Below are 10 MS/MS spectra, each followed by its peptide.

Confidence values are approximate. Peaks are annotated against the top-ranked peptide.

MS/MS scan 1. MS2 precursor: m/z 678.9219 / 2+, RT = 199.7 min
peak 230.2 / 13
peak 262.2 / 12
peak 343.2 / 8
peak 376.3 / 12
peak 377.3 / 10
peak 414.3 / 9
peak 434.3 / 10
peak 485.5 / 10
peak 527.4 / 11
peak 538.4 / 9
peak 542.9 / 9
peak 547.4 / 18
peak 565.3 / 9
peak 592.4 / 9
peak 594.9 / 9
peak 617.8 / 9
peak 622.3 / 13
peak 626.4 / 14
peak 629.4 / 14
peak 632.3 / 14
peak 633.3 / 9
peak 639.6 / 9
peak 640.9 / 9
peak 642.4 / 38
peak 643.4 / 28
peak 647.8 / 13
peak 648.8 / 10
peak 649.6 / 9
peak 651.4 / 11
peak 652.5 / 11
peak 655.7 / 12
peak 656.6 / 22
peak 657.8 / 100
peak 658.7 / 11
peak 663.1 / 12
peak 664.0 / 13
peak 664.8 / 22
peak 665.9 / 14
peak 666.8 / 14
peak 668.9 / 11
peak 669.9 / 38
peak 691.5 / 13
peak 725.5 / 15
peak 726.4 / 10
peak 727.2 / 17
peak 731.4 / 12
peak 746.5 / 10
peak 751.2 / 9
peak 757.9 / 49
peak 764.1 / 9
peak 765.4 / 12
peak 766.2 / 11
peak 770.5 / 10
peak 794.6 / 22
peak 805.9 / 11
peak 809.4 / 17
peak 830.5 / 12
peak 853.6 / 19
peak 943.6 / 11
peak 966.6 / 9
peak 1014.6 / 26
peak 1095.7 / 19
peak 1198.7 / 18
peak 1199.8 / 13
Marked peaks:
y2	262.2
b1	343.2
b2	414.3
b3	527.4
b4	626.4
y6	632.3
parent-H2O 2+	669.9
b5	725.5
y7	731.4
y8	830.5
b7	853.6
y9	943.6
b8	966.6
y10	1014.6
b9	1095.7
Suggested sequence: [+229.1629]-IALVVGALESR - 99%

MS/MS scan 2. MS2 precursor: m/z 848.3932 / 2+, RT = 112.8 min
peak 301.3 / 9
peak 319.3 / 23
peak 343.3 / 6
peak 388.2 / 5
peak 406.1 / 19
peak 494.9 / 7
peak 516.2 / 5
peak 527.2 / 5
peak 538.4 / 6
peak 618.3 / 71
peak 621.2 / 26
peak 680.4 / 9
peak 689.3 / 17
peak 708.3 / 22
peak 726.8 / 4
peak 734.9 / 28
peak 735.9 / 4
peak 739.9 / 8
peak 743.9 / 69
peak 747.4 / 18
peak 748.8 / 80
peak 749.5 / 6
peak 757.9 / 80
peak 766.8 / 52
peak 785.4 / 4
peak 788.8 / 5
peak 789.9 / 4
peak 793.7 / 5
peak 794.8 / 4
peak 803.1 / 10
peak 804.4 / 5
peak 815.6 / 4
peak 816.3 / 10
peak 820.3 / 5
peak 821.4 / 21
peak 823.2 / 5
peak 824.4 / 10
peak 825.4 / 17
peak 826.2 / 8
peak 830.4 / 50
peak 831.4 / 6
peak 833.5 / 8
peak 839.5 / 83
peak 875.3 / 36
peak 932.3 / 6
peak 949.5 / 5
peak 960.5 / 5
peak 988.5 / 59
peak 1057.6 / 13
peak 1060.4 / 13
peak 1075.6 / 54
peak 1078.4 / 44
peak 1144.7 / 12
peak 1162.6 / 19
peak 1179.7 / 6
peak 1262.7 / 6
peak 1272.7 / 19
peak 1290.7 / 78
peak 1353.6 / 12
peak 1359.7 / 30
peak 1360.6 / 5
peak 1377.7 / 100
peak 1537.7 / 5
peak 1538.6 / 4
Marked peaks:
y2	319.3
b1	343.3
y3-H2O	388.2
y3	406.1
y4-H2O	516.2
b3	618.3
y5	621.2
y6	708.3
b4	747.4
b11 2+	757.9
y7-NH3	804.4
y7	821.4
parent-H2O 2+	839.5
b5	875.3
y8	949.5
a6	960.5
b6	988.5
b7-H2O	1057.6
y9-H2O	1060.4
b7	1075.6
y9	1078.4
b8	1162.6
a9	1262.7
b9-H2O	1272.7
b9	1290.7
y11	1353.6
b10-H2O	1359.7
b10	1377.7
Suggested sequence: [+229.1629]-LC[+57.0215]DEQLSSQSHY - 99%

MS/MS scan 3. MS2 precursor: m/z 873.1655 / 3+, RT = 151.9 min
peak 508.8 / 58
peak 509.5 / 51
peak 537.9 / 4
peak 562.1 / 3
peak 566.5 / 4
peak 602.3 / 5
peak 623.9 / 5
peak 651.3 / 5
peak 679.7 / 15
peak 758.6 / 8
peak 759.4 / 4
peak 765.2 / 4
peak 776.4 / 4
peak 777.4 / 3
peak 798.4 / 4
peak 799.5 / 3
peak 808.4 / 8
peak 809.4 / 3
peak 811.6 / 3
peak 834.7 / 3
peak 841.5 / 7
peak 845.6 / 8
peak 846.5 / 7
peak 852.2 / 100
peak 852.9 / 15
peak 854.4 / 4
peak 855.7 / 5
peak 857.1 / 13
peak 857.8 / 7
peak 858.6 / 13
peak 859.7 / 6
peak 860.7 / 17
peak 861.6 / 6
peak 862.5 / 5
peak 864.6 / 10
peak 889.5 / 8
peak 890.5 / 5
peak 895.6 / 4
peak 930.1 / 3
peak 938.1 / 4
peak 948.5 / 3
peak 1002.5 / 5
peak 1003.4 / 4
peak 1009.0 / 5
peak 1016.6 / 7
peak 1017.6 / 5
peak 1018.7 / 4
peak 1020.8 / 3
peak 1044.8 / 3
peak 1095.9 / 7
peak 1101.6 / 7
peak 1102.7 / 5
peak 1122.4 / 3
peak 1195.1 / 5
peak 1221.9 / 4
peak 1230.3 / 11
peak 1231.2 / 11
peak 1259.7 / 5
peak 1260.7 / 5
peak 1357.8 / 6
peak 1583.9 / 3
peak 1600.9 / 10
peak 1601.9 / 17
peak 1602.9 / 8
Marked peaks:
y5 2+	508.8
y8 2+	679.7
b6	776.4
y11 2+	808.4
y12 2+	864.6
b7	889.5
b7 M+1	890.5
b8	1002.5
b8 M+1	1003.4
y5	1016.6
y5 M+1	1017.6
b9	1101.6
b9 M+1	1102.7
b11	1259.7
y7	1260.7
y8	1357.8
b14	1600.9
Suggested sequence: [+229.1629]-ATEMGGILVGTPEDPK[+229.1629]VSK[+229.1629] isolated at M+1 - 99%

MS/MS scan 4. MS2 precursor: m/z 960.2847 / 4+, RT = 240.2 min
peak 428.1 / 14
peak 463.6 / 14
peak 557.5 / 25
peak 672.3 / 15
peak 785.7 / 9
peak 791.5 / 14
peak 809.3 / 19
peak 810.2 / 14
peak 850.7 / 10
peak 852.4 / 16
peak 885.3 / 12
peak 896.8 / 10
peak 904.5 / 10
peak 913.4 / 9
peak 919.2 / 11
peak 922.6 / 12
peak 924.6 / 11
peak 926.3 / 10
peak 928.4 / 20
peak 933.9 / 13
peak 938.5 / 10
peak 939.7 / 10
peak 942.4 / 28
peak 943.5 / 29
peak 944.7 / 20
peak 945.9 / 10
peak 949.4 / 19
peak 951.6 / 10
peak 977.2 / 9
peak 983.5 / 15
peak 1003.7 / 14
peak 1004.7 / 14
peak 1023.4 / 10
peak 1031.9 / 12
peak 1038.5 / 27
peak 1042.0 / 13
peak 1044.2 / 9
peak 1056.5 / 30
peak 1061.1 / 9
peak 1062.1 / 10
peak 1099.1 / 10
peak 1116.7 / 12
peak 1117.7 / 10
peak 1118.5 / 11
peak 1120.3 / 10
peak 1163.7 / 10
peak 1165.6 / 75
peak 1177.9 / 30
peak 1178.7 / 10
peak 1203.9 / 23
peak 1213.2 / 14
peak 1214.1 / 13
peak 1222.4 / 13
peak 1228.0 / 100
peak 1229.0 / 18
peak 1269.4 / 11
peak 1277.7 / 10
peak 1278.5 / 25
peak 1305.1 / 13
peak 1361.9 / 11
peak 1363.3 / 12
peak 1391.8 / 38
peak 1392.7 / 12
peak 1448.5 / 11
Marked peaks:
b4	672.3
y5	791.5
y6	904.5
b7	943.5
y7	1003.7
b8-H2O or b16 2+	1038.5
b8	1056.5
y15 2+	1061.1
y8	1116.7
y8 M+1	1117.7
y17 2+	1177.9
y18 2+	1213.2
b20 2+ or y19-NH3 2+	1269.4
y19 2+	1277.7
Suggested sequence: [+229.1629]-DPTEVTAIGAVEASFK[+229.1629]C[+57.0215]C[+57.0215]AAAIIVLTK[+229.1629]TGR isolated at M+1 - 99%

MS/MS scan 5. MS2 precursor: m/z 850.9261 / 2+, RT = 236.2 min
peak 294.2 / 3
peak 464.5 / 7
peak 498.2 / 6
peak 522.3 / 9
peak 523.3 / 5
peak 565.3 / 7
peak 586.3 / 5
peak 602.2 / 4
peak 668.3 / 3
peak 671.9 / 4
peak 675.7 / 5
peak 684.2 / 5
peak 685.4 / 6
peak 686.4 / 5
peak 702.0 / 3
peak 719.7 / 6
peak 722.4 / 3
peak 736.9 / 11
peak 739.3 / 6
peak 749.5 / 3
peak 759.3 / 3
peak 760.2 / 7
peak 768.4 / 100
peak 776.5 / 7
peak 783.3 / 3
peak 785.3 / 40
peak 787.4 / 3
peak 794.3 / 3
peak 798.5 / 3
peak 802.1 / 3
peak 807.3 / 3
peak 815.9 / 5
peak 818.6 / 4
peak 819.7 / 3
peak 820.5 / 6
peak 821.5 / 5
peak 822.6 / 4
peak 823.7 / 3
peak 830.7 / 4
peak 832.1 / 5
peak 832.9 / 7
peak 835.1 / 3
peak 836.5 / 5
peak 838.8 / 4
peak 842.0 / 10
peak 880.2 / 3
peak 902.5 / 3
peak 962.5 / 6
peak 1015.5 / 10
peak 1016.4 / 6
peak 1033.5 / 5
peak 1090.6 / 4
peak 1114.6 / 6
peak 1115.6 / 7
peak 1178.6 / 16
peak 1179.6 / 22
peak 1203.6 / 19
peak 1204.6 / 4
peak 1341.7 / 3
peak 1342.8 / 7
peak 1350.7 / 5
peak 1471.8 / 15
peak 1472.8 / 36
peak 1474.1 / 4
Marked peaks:
y4	498.2
b3	565.3
y6	668.3
y7-NH3	722.4
y7	739.3
b5	749.5
a6	820.5
parent-H2O 2+	842.0
b7	962.5
b8-H2O	1015.5
b8	1033.5
b9	1090.6
b10	1203.6
b10 M+1	1204.6
b11	1350.7
Suggested sequence: [+229.1629]-GYDPSVNAGIFNAF - 90%

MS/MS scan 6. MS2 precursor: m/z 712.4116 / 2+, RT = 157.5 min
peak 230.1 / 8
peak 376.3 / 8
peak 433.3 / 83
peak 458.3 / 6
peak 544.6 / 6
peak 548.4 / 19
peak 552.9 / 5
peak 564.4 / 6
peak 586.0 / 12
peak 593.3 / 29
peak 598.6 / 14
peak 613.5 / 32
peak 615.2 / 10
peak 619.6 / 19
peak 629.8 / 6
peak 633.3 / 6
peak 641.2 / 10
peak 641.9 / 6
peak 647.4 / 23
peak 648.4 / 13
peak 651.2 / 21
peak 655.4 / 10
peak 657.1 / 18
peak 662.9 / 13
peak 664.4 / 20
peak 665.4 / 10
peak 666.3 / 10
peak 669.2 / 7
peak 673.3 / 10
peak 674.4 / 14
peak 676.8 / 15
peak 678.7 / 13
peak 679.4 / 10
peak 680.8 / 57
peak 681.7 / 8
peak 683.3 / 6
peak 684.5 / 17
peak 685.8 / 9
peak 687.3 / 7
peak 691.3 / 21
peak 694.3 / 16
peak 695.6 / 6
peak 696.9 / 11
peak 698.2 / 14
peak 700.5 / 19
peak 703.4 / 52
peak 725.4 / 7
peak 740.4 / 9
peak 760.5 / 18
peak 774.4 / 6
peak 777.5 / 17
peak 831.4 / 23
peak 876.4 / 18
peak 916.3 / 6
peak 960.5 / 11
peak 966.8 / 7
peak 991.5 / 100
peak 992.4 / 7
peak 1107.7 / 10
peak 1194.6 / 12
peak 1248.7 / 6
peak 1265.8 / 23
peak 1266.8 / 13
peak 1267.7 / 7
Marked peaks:
y1	376.3
y2	433.3
y3	548.4
b3	593.3
y4	647.4
b4	664.4
b4 M+1	665.4
parent-H2O 2+	703.4
y5	760.5
b5	777.5
y6	831.4
b6	876.4
y7	960.5
b7	991.5
b7 M+1	992.4
y8	1107.7
Suggested sequence: [+229.1629]-SFEALVDGK[+229.1629] - 99%

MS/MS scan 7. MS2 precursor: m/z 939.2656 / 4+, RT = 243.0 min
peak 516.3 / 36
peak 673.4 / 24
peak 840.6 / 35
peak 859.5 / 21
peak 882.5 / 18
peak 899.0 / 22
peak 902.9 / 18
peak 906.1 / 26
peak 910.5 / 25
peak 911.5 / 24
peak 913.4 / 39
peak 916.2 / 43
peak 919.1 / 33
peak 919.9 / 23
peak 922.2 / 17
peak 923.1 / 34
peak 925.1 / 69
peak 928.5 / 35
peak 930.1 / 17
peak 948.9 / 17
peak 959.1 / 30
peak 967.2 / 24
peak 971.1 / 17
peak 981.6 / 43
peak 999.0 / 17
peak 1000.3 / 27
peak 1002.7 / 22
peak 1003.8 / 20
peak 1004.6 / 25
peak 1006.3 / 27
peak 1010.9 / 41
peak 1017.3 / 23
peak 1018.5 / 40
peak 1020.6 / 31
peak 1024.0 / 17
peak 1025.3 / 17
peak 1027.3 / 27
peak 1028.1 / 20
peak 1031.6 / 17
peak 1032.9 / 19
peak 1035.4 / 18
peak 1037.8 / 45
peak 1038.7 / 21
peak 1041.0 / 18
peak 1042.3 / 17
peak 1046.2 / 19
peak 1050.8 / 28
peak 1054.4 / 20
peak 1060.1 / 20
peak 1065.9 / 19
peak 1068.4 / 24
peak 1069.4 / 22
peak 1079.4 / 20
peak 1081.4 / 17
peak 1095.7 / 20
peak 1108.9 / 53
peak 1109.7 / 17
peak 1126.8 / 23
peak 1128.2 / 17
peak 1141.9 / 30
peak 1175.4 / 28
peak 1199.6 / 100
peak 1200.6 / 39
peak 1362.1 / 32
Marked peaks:
y7 2+	516.3
y4	673.4
b10 2+	840.6
y14 2+	859.5
y6-H2O or a5	882.5
b5	910.5
y15 2+	916.2
y21 3+	925.1
b6	981.6
y23 3+	1010.9
b13 2+	1018.5
y7	1031.6
y17 2+	1037.8
b14 2+	1068.4
y25 3+	1108.9
b26 3+	1126.8
y26 3+	1141.9
b20 2+	1362.1
Suggested sequence: [+229.1629]-TVFFWAPIMK[+229.1629]WGLVC[+57.0215]AGLADMARPAEK[+229.1629] isolated at M+1 - 99%

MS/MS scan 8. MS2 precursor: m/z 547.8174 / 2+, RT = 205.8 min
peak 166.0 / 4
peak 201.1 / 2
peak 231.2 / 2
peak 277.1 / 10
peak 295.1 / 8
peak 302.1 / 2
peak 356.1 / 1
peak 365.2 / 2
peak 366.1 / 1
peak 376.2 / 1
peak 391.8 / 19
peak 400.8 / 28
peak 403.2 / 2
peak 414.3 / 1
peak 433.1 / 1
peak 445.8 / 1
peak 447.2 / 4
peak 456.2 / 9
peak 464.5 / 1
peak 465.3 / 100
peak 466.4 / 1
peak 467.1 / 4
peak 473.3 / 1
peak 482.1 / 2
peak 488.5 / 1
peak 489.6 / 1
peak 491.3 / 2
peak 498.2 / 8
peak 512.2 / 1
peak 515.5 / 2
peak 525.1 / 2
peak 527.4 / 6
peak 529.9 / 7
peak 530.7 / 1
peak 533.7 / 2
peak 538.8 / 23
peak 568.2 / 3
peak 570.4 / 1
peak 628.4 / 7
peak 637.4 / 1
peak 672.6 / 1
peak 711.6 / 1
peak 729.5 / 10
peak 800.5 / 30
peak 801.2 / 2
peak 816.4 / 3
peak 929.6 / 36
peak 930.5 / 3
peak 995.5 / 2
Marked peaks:
y1	166.0
y2-H2O	277.1
y2	295.1
y4	467.1
b3	527.4
parent-H2O 2+	538.8
y5	568.2
b4	628.4
b5	729.5
b6	800.5
b7	929.6
b7 M+1	930.5
Suggested sequence: [+229.1629]-LALTTAEF - 99%

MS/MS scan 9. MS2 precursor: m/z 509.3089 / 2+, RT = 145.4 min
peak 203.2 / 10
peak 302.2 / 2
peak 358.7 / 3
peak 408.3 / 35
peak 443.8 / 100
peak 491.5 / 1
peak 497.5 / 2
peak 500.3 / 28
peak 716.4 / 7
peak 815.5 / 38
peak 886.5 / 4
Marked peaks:
y2	203.2
y3	302.2
b5 2+	358.7
parent-H2O 2+	500.3
b5	716.4
b6	815.5
b7	886.5
Suggested sequence: [+229.1629]-TVNTAVAL - 90%

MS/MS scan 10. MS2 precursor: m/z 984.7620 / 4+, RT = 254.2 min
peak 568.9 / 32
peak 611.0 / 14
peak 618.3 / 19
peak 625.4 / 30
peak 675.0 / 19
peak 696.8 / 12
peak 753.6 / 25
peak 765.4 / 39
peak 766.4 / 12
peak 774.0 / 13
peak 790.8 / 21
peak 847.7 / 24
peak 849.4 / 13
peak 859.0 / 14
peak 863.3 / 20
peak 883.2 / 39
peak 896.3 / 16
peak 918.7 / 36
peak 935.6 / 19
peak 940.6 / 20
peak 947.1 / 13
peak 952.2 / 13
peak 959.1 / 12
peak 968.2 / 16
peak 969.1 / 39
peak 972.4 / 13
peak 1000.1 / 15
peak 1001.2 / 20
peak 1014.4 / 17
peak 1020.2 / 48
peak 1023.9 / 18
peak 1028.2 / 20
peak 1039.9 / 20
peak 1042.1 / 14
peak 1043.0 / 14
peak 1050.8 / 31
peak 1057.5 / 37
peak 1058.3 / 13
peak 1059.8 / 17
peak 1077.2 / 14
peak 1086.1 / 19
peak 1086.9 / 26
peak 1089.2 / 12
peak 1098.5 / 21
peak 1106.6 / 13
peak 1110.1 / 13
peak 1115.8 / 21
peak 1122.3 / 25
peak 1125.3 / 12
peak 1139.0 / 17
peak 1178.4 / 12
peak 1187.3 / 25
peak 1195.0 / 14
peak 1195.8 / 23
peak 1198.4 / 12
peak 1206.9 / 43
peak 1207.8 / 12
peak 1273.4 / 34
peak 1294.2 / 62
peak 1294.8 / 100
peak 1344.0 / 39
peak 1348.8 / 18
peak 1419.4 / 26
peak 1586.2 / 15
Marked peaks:
y3	618.3
y4	765.4
y4 M+1	766.4
y10 2+	774.0
y12 2+	859.0
b15 2+	883.2
b16 2+	918.7
y6	935.6
y13 2+	940.6
y14 2+	969.1
b17 2+	1000.1
y15 2+	1050.8
y16 2+	1086.1
y7	1098.5
b19 2+	1110.1
y18 2+	1178.4
b21 2+	1195.0
y19 2+	1206.9
b22 2+	1273.4
b24 2+	1419.4
b27 2+	1586.2
Suggested sequence: [+229.1629]-LAAC[+57.0215]FLDSMATLGLAAYGYGIRYEYGIFNQK[+229.1629] isolated at M+1 - 99%

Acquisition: The origin of the sample is Rattus norvegicus. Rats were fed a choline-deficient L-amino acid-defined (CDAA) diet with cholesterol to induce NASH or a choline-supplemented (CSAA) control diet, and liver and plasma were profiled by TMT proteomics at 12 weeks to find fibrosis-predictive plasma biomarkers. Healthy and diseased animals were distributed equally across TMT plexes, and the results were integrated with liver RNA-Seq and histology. Liver homogenised, or plasma depleted of six abundant proteins; SDS denaturation, TCEP/iodoacetamide, acetone precipitation, trypsin/LysC digest, TMT labelling, high-pH reversed-phase fractionation into 8 fractions; nanoLC C18 75 cm, Orbitrap Fusion Lumos SPS-MS3. Experimental condition: strain: Han Wistar (RjHan:WI); time: 12 weeks on diet; diet: CDAA and CSAA animals mixed in one TMT plex. The protease here was trypsin. MS instrument: Orbitrap Fusion Lumos | fragmentation: CID. The fragment scans are low resolution (about ±0.5 m/z).